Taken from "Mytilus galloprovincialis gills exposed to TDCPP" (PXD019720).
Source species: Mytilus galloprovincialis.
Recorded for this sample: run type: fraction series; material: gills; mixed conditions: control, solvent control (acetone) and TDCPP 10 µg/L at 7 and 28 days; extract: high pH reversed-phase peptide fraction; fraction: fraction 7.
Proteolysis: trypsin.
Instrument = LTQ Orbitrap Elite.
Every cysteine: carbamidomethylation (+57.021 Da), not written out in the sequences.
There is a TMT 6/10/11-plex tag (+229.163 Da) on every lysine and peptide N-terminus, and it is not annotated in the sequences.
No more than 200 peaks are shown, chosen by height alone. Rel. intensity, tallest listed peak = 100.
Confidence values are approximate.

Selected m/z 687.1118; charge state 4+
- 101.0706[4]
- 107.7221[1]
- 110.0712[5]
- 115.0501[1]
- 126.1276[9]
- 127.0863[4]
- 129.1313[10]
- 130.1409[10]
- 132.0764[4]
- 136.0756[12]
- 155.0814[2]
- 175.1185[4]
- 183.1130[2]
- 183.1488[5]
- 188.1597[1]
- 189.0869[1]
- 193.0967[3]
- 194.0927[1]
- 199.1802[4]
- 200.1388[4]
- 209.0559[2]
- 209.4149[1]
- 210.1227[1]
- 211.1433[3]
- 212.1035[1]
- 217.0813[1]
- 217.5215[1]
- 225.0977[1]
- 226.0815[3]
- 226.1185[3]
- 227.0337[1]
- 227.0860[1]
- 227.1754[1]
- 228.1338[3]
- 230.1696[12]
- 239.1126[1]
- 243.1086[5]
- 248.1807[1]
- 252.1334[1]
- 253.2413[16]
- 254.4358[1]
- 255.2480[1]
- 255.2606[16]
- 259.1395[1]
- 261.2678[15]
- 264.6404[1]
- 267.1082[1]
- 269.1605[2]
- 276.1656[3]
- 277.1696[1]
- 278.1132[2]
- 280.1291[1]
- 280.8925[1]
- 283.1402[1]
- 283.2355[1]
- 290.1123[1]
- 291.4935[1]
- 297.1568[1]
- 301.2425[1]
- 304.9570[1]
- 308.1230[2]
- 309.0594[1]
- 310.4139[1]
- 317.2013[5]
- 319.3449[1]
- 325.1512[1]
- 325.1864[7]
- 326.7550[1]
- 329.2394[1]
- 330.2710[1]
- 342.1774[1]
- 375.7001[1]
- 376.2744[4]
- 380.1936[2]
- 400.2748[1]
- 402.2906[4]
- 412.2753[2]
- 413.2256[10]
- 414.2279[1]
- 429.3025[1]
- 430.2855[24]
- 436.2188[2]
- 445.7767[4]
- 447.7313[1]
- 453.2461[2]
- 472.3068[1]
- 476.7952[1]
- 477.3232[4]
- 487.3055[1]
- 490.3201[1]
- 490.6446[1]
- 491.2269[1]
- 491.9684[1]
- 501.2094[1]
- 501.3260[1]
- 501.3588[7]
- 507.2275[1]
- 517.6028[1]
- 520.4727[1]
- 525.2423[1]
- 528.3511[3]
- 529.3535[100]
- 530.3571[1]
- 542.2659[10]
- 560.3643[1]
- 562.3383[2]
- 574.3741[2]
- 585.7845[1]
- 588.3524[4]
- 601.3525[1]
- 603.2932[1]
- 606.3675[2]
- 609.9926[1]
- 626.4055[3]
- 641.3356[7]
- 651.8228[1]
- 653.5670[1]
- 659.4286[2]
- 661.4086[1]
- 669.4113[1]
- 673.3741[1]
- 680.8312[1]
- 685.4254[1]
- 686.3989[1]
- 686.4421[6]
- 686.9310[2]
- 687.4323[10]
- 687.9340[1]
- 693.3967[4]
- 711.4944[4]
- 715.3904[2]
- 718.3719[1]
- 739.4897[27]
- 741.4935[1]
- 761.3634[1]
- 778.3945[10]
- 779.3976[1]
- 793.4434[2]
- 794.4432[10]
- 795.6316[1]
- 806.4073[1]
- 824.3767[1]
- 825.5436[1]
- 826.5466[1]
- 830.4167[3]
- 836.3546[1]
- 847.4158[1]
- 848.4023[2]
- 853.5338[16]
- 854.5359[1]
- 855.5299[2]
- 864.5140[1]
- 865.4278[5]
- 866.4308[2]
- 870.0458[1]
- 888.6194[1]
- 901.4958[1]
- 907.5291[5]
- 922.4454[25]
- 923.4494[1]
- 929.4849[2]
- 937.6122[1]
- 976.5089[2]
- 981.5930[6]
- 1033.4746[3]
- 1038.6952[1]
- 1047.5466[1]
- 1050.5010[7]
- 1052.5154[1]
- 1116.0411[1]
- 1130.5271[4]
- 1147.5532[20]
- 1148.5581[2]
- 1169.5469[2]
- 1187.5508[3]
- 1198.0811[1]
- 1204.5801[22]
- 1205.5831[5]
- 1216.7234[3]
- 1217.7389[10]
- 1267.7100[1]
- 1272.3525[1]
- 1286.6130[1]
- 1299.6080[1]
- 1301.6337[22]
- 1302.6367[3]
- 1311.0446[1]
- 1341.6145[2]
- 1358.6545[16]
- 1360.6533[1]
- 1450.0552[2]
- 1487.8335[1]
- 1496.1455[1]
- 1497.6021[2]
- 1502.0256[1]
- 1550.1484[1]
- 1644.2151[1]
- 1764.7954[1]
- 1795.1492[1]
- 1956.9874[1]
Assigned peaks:
m/z 175.1185: y1 +R
m/z 276.1656: y2 +T
m/z 413.2256: y3 +H
m/z 542.2659: y4 +E
m/z 641.3356: y5 +V
m/z 778.3945: y6 +H
m/z 865.4278: y7 +S
m/z 922.4454: y8 +G
m/z 1050.5010: y9 +Q
m/z 1147.5532: y10 +P
m/z 1204.5801: y11 +G
m/z 1301.6337: y12 +P
m/z 1358.6545: y13 +G
m/z 761.3634: y14++ +Y
m/z 317.2013: b1 +S
m/z 430.2855: b2 +I
m/z 529.3535: b3 +V
m/z 626.4055: b4 +P
m/z 739.4897: b5 +I
m/z 853.5338: b6 +N
m/z 981.5930: b7 +Q
m/z 259.1395: y2-NH3
m/z 525.2423: y4-NH3
m/z 847.4158: y7-H2O
m/z 848.4023: y7-NH3
m/z 1033.4746: y9-NH3
m/z 1130.5271: y10-NH3
m/z 1187.5508: y11-NH3
m/z 824.3767: y16-H2O++
m/z 412.2753: b2-H2O
m/z 402.2906: a2
m/z 501.3588: a3
m/z 711.4944: a5
m/z 825.5436: a6
m/z 127.0863: internal-GP-CO
m/z 155.0814: internal-GP
m/z 183.1488: internal-PI-CO
m/z 200.1388: internal-IN-CO
m/z 211.1433: internal-PI
m/z 212.1035: internal-GPG
m/z 225.0977: internal-SH
m/z 226.1185: internal-PQ
m/z 228.1338: internal-IN
m/z 239.1126: internal-HT
m/z 243.1086: internal-NQ
m/z 252.1334: internal-PGP
m/z 267.1082: internal-EH
m/z 278.1132: internal-GYG
m/z 283.1402: internal-GPQ
m/z 290.1123: internal-SGY-H2O
m/z 308.1230: internal-SGY
m/z 325.1864: internal-PIN
m/z 342.1774: internal-NQV
m/z 380.1936: internal-PGPQ
m/z 453.2461: internal-PINQ
m/z 507.2275: internal-PQGSH
m/z 101.0706: Q immonium
m/z 110.0712: H immonium
m/z 136.0756: Y immonium
m/z 230.1696: whole tag
m/z 126.1276: tag reporter
m/z 129.1313: tag reporter
m/z 130.1409: tag reporter
m/z 277.1696: y2 isotope
m/z 414.2279: y3 isotope
m/z 530.3571: b3 isotope
m/z 779.3976: y6 isotope
m/z 826.5466: a6 isotope
m/z 854.5359: b6 isotope
m/z 866.4308: y7 isotope
m/z 923.4494: y8 isotope
m/z 1148.5581: y10 isotope
m/z 1205.5831: y11 isotope
m/z 1302.6367: y12 isotope
Best match: SIVPINQVSGYGPGPQGSHVEHTR (0.99)
Modifications: only the fixed ones
Formula: C117[13C]4H190N35[15N]O37
Monoisotopic mass: 2744.4197 Da
Share of listed intensity explained: 67%
Bond coverage: 21 of 23
Protein match: Uncharacterized protein (MGAL_10B059427, A0A8B6BHI6)
Residues: 50-73
Order taken from the database: V8-G10